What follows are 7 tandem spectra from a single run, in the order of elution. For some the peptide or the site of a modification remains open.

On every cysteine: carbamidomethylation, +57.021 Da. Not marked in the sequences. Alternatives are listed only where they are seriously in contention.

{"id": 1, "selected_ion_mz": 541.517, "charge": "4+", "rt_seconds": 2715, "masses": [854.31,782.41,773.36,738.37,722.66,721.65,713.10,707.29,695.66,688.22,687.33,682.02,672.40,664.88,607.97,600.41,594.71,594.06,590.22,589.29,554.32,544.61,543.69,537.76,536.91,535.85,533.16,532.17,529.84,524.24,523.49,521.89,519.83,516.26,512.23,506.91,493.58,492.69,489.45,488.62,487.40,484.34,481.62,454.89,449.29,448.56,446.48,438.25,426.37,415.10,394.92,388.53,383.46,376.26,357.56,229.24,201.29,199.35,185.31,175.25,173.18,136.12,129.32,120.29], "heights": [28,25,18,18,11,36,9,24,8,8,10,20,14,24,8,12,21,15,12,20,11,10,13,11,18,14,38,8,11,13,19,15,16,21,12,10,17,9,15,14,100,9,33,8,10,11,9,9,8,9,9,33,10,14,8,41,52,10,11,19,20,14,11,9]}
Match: AESHCLDHINPSNSLVNVR isolated at M+1 (95%)
Intensity explained: 26%
Bond coverage: 7 of 18
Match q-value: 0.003
Assigned peaks: [(173.18, "a2"), (175.25, "y1"), (201.29, "b2"), (388.53, "y3"), (487.40, "y4"), (493.58, "y9++"), (589.29, "b10++"), (600.41, "y5"), (738.37, "b13++")]

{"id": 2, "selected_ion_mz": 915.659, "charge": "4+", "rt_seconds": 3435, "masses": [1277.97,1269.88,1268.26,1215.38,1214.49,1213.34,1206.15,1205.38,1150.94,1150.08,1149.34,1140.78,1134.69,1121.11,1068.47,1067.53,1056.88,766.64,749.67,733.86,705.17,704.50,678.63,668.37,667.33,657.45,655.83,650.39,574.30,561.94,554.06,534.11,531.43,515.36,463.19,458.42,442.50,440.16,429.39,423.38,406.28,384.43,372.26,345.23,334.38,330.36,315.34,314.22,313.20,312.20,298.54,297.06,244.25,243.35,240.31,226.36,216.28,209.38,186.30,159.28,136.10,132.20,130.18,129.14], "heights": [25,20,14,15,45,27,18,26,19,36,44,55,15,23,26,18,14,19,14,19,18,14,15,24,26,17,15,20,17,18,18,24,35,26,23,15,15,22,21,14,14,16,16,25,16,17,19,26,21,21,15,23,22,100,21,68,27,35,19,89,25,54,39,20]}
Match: NQSQGYNQWQQGQFWGQKPWSQHYHQ[+0.9840]GYY (35%); or NQSQGYNQWQQGQFWGQKPWSQ[+0.9840]HYHQGYY (30%); or NQSQGYNQWQQGQFWGQKPWSQHYHQGYY isolated at M+1 (20%)
Assigned peaks (first sequence): [(136.10, "imm(Y)"), (159.28, "imm(W)"), (243.35, "b2"), (312.20, "b3-H2O"), (330.36, "b3"), (345.23, "y2"), (458.42, "b4"), (515.36, "b5"), (531.43, "y4"), (650.39, "y5-H2O or a6"), (668.37, "y5"), (1068.47, "y25+++"), (1121.11, "y17++"), (1140.78, "y18-H2O++"), (1149.34, "y18++"), (1277.97, "y20++")]

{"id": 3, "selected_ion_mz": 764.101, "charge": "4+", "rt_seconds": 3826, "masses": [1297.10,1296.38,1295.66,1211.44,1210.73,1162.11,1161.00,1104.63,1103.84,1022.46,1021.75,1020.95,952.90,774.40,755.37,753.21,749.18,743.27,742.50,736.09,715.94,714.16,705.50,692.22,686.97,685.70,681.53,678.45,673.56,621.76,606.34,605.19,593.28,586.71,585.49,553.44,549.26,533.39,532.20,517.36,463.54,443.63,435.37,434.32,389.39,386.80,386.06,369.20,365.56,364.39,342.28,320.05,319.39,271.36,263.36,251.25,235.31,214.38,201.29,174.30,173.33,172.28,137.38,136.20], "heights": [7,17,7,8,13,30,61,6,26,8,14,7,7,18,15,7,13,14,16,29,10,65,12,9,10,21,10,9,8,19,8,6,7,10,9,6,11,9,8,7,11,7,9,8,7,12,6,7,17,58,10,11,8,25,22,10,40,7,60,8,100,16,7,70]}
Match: SIYVGNVDYGATAEELEAHFHGCGSVNR isolated at M+1 (45%); or SIYVGN[+0.9840]VDYGATAEELEAHFHGCGSVNR (10%)
Assigned peaks (first sequence): [(136.20, "imm(Y)"), (173.33, "a2"), (201.29, "b2"), (271.36, "y2-H2O"), (364.39, "b3"), (365.56, "b3 M+1"), (463.54, "b4"), (517.36, "y9++"), (532.20, "y5"), (605.19, "y16+++"), (621.76, "y11++"), (681.53, "y19+++"), (692.22, "y6"), (705.50, "a7"), (736.09, "y20+++"), (742.50, "y13++"), (774.40, "y21+++"), (1021.75, "y19++"), (1161.00, "y21++"), (1295.66, "y24++")]

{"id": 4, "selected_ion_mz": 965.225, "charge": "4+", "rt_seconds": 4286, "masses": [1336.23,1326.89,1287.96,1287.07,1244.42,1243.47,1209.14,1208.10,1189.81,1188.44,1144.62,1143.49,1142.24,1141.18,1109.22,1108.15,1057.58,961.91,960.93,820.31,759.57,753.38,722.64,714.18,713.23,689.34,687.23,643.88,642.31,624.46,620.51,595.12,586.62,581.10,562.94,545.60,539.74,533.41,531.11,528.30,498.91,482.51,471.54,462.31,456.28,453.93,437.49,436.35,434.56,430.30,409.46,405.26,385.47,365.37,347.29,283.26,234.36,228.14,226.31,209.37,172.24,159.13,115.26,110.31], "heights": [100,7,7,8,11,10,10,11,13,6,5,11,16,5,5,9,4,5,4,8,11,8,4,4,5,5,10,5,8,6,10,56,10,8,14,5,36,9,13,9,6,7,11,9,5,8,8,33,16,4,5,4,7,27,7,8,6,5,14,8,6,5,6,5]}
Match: VQHAPPEM[+15.9949]GPQPSAEASWQFFMSDKPLNLSVSLSK isolated at M+1 (40%); or VQHAPPEM[+15.9949]GPQPSAEASWQ[+0.9840]FFMSDKPLNLSVSLSK (35%); or VQHAPPEM[+15.9949]GPQPSAEASWQFFMSDKPLN[+0.9840]LSVSLSK (5%)
Assigned peaks (first sequence): [(110.31, "imm(H)"), (159.13, "imm(W)"), (228.14, "b2"), (234.36, "y2"), (365.37, "b3"), (436.35, "b4"), (437.49, "b4 M+1"), (453.93, "b8++"), (482.51, "b9++"), (531.11, "b10++"), (533.41, "y5 or b5"), (595.12, "b11++"), (620.51, "y6"), (687.23, "b13++"), (722.64, "b14++"), (759.57, "b7"), (1142.24, "b31+++"), (1143.49, "y20++"), (1208.10, "y21++"), (1243.47, "y22++"), (1336.23, "b24++")]

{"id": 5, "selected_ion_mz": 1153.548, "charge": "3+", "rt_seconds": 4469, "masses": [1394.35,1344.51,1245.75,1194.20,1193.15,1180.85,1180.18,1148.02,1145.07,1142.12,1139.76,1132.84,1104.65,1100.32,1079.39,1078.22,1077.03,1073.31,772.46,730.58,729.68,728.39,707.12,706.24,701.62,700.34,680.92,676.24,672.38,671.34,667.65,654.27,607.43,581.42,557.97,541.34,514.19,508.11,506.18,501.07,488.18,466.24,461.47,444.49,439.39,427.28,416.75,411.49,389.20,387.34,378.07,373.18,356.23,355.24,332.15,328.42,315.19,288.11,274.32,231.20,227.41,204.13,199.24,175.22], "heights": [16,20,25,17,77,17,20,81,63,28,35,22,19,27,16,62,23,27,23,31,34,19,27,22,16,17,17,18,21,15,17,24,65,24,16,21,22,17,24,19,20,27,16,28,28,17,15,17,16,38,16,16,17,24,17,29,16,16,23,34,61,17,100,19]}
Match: LITETNCQLWVVEEQGVSQIDGDFDDYKR isolated at M+1 (75%)
Assigned peaks: [(175.22, "y1"), (199.24, "a2"), (227.41, "b2"), (328.42, "b3"), (439.39, "b4-H2O"), (466.24, "y3"), (581.42, "y4"), (672.38, "b6"), (729.68, "b12++ or y12++"), (1078.22, "y27+++"), (1100.32, "y19++"), (1193.15, "y20++")]

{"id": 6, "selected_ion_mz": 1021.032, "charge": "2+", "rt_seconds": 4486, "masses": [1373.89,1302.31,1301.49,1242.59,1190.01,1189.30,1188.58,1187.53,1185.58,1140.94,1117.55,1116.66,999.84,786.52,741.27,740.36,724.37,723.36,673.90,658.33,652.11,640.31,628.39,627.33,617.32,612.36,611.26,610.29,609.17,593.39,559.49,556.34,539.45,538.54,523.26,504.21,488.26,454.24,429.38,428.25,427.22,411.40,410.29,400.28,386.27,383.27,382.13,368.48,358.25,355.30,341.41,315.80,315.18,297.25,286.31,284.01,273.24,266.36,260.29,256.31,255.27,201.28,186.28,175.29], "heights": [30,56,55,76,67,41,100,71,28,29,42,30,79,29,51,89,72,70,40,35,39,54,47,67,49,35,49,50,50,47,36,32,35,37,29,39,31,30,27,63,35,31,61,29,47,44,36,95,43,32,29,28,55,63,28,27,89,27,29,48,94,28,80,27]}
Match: EANLQALIATGGDIN[+0.9840]AAIER (85%)
Intensity explained: 24%
Bond coverage: 10 of 19
Assigned peaks: [(175.29, "y1"), (201.28, "b2"), (315.18, "b3"), (400.28, "a4 or y3-NH3"), (428.25, "b4"), (488.26, "y4"), (556.34, "b5"), (559.49, "y11++ or y5"), (627.33, "b6"), (723.36, "b7-NH3"), (740.36, "b7"), (741.27, "b7 M+1"), (1117.55, "y11"), (1188.58, "y12")]

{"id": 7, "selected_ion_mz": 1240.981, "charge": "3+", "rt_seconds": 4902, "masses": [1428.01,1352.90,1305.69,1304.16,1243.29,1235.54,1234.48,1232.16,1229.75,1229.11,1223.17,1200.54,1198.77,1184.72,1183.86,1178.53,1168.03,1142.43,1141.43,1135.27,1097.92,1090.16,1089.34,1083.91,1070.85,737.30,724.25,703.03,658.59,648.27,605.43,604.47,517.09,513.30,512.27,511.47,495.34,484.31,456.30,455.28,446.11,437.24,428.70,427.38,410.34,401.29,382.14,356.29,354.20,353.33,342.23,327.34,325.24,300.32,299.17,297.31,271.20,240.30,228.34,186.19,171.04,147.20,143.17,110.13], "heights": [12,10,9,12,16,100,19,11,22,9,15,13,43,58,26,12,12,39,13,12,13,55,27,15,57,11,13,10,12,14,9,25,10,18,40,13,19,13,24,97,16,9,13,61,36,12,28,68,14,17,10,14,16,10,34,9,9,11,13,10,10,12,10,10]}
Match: GLQGVGPGSNDETLLSAVASALHTSSAPITGQ[+0.9840]VSAAVEK (50%); or GLQGVGPGSNDETLLSAVASALHTSSAPITGQVSAAVEK isolated at M+1 (30%)
Assigned peaks (first sequence): [(110.13, "imm(H)"), (143.17, "a2"), (147.20, "y1"), (171.04, "b2"), (271.20, "a3"), (299.17, "b3"), (356.29, "b4"), (437.24, "b5-H2O"), (446.11, "y4"), (455.28, "b5"), (456.30, "b5 M+1"), (484.31, "a6"), (495.34, "b6-NH3"), (512.27, "b6"), (513.30, "b6 M+1"), (517.09, "y5"), (604.47, "y6"), (605.43, "y6 M+1"), (648.27, "b8-H2O"), (1070.85, "y33+++"), (1142.43, "y24++"), (1184.72, "y37+++"), (1198.77, "y25++"), (1200.54, "y12"), (1305.69, "y27++"), (1428.01, "y29++")]

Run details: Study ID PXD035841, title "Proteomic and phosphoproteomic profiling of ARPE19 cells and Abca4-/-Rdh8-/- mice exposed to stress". The study covers Homo sapiens and Mus musculus. Conditions of this sample: genotype: Abca4-/-Rdh8-/- double knockout; material: retina. Peptides were generated by digestion with trypsin. MS instrument: Orbitrap Fusion Lumos | fragmentation: HCD. Fragment tolerance: 0.5 m/z.